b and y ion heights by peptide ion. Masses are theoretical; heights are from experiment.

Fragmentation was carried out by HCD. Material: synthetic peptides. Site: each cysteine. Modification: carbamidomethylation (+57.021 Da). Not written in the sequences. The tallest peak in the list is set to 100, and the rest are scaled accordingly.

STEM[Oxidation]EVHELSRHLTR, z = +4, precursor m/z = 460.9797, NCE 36
```text
175.1190:24.8 [y1];
189.0870:13.8 [b2];
263.6584:3.8 [y4++];
276.1666:5.5 [y2];
341.7090:1.6 [y5++];
383.5476:33.2 [y9+++];
385.2250:7.6 [y6++];
389.2507:6.2 [y3];
416.5704:10.6 [y10+++];
441.7670:27.5 [y7++];
459.5846:1.2 [y11+++];
506.2883:56.0 [y8++];
508.5964:4.7 [y12+++];
526.3096:13.9 [y4];
574.8178:100.0 [y9++];
624.3520:44.1 [y10++];
688.8733:42.0 [y11++];
762.3910:2.1 [y12++]
```

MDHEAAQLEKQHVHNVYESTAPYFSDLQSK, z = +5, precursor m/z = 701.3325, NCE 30
```text
147.1128:5.9 [y1];
234.1448:12.6 [y2];
247.0747:2.1 [b2];
362.2034:10.4 [y3];
384.1336:8.2 [b3];
392.1581:1.4 [b7++];
412.7111:9.4 [y7++];
475.2875:18.7 [y4];
513.1762:9.4 [b4];
542.7691:100.0 [y9++];
552.2633:2.7 [b14+++];
578.2877:7.4 [y10++];
584.2133:4.8 [b5];
623.3005:41.6 [b16+++];
628.8115:1.0 [y11++];
641.2982:2.6 [b11++];
655.2504:4.2 [b6];
662.6462:1.8 [y17+++];
672.3275:3.4 [y12++];
677.3464:68.9 [y6];
677.6549:26.7 [b17+++];
695.6689:7.4 [y18+++];
709.8277:2.4 [b12++];
720.6691:64.1 [b18+++];
749.6797:17.5 [b19+++];
759.3619:7.9 [b13++];
783.3623:9.4 [b20+++];
784.0414:4.7 [y20+++];
807.0414:12.0 [b21+++];
824.4149:81.4 [y7];
827.8914:4.4 [b14++];
884.9128:4.1 [b15++];
934.4470:12.0 [b16++];
987.4782:27.8 [y8];
1015.9787:4.8 [b17++];
1025.4357:2.5 [b9];
1080.5000:8.0 [b18++];
1084.5310:29.3 [y9];
1124.5358:3.1 [y29+++];
1174.5398:2.0 [b20++];
1210.0583:6.3 [b21++]
```

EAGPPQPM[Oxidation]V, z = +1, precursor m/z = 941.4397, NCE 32
```text
201.0870:0.5 [b2];
258.1085:1.5 [b3];
265.1216:7.2 [y2];
355.1612:4.3 [b4];
362.1744:100.0 [y3];
452.2140:8.5 [b5];
490.2330:0.9 [y4];
580.2725:25.7 [b6];
587.2858:8.1 [y5];
684.3385:38.0 [y6];
741.3600:11.5 [y7];
812.3971:0.5 [y8];
824.3607:1.4 [b8]
```

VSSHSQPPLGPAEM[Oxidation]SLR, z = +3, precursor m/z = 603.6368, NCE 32
```text
175.1190:16.6 [y1];
187.1077:1.4 [b2];
288.2030:3.0 [y2];
313.6483:7.9 [b6++];
362.1747:64.8 [b7++];
375.2350:9.3 [y3];
410.2051:100.0 [y7++];
410.7010:65.3 [b8++];
411.1987:21.3 [b4];
438.7158:38.6 [y8++];
467.2431:6.9 [b9++];
495.7538:8.4 [b10++];
498.2307:7.8 [b5];
522.2704:19.7 [y4];
543.7842:8.9 [y10++];
544.2802:5.5 [b11++];
592.3106:42.8 [y11++];
626.2892:97.4 [b6];
651.3130:34.4 [y5];
722.3502:41.9 [y6];
723.3420:31.2 [b7];
819.4029:64.1 [y7];
820.3948:20.4 [b8];
876.4244:79.3 [y8];
933.4789:17.2 [b9];
989.5084:18.8 [y9];
990.5003:36.2 [b10];
1086.5612:8.0 [y10];
1087.5531:2.6 [b11]
```

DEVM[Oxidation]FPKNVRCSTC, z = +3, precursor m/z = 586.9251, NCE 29
```text
179.0485:52.8 [y1];
245.0768:68.3 [b2];
280.0962:6.0 [y2];
344.1452:9.9 [b3];
367.1282:0.5 [y3];
491.1806:6.5 [b4];
512.7368:5.2 [y8++];
527.1589:1.1 [y4];
561.2631:32.8 [y9++];
634.7974:32.4 [y10++];
683.2599:6.3 [y5];
696.8235:1.1 [b11++];
708.3151:70.0 [y11++];
740.3396:4.9 [b12++];
757.8492:100.0 [y12++];
790.8634:9.9 [b13++];
822.3705:3.7 [y13++];
896.3713:7.2 [y7];
1024.4663:1.9 [y8];
1121.5190:11.6 [y9];
1268.5874:2.7 [y10]
```

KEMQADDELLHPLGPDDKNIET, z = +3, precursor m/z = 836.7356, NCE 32
```text
120.0655:28.9 [y1];
249.1081:15.2 [y2];
258.1448:23.2 [b2];
362.1922:4.8 [y3];
474.1924:4.7 [b8++];
517.2439:15.9 [b4];
530.7344:5.7 [b9++];
588.2810:13.2 [b5];
599.8011:31.8 [y11++];
604.3301:11.8 [y5];
655.8059:88.8 [b11++];
668.3306:14.7 [y12++];
703.3079:25.3 [b6];
704.3323:21.9 [b12++];
719.3570:17.1 [y6];
760.8743:33.3 [b13++];
789.3851:37.7 [b14++];
818.3349:27.0 [b7];
834.3840:7.4 [y7];
895.4249:31.5 [b16++];
931.4367:14.1 [y8];
947.3775:34.0 [b8];
952.9384:74.5 [b17++];
988.4582:33.1 [y9];
1016.9858:34.4 [b18++];
1060.4615:49.0 [b9];
1074.0073:11.0 [b19++];
1101.5422:13.3 [y10];
1130.5493:9.3 [b20++];
1173.5457:100.0 [b10];
1198.5950:60.1 [y11];
1310.6045:40.8 [b11]
```

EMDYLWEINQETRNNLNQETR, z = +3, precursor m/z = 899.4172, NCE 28
```text
175.1190:1.3 [y1];
261.0904:2.5 [b2];
276.1666:4.0 [y2];
376.1173:10.7 [b3];
539.1806:5.9 [b4];
572.7945:1.6 [y9++];
623.3184:4.8 [y10++];
647.3107:2.3 [y5];
652.2647:5.5 [b5];
687.8397:3.9 [y11++];
751.8690:3.2 [y12++];
760.3948:1.1 [y6];
808.8904:20.6 [y13++];
838.3440:2.8 [b6];
865.4324:27.4 [y14++];
929.9537:53.7 [y15++];
967.3866:1.2 [b7];
988.4807:1.3 [y8];
1022.9934:100.0 [y16++];
1079.5354:34.9 [y17++];
1161.0671:9.7 [y18++];
1218.5806:19.9 [y19++]
```

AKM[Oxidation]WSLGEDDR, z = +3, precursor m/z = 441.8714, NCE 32
```text
175.1190:30.5 [y1];
200.1394:7.7 [b2];
203.0901:0.4 [y3++];
267.6114:0.4 [y4++];
290.1459:49.3 [y2];
296.1221:1.4 [y5++];
310.6467:3.1 [b5++];
347.1747:2.6 [b3];
352.6641:0.8 [y6++];
367.1887:0.5 [b6++];
395.6995:0.6 [b7++];
405.1729:32.5 [y3];
533.2541:2.7 [b4];
534.2155:14.5 [y4];
591.2369:100.0 [y5];
620.2861:9.8 [b5];
704.3210:15.7 [y6];
733.3702:0.7 [b6];
790.3916:0.7 [b7];
791.3530:3.0 [y7];
977.4323:0.9 [y8]
```

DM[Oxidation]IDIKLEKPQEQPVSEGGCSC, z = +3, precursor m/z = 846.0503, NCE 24
```text
179.0485:50.6 [y1];
263.0696:17.4 [b2];
266.0805:60.7 [y2];
376.1537:5.4 [b3];
426.1112:11.4 [y3];
483.1326:4.3 [y4];
491.1806:14.4 [b4];
540.1541:12.1 [y5];
604.2647:7.6 [b5];
669.1967:6.8 [y6];
728.8712:2.7 [b12++];
756.2287:18.7 [y7];
792.9005:19.4 [b13++];
845.4437:100.0 [b7];
890.9611:37.5 [b15++];
934.4771:12.8 [b16++];
952.3499:13.5 [y9];
974.4863:9.6 [b8];
998.9984:21.6 [b17++];
1023.4852:4.0 [y18++];
1027.5092:7.1 [b18++];
1056.0199:19.8 [b19++];
1080.9987:6.6 [y19++];
1102.5813:5.4 [b9];
1136.0353:26.6 [b20++];
1137.5406:7.5 [y20++];
1179.5513:20.3 [b21++]
```

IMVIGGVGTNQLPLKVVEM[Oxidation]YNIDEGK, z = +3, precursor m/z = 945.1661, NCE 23
```text
147.1128:1.5 [y1];
204.1343:2.6 [y2];
245.1318:52.5 [b2];
333.1768:6.2 [y3];
344.2002:51.0 [b3];
448.2038:5.1 [y4];
457.2843:6.0 [b4];
514.3058:2.7 [b5];
561.2878:1.8 [y5];
571.3272:4.9 [b6];
670.3956:6.0 [b7];
675.3308:2.5 [y6];
720.8556:0.7 [y12++];
810.9789:0.6 [b16++];
825.9240:6.5 [y14++];
838.3941:1.9 [y7];
882.4661:2.2 [y15++];
942.5077:0.8 [b10];
946.4953:100.0 [y16++];
985.4295:2.4 [y8];
1003.5168:3.1 [y17++];
1054.0406:3.5 [y18++];
1070.5663:1.0 [b11];
1082.5514:19.7 [y19++];
1114.4722:3.3 [y9];
1132.0856:3.3 [y20++];
1160.5963:10.7 [y21++];
1183.6504:1.4 [b12];
1189.1071:32.1 [y22++];
1245.6490:14.6 [y23++];
1295.1832:6.9 [y24++];
1312.6089:1.9 [y11];
1650.8407:2.4 [y14]
```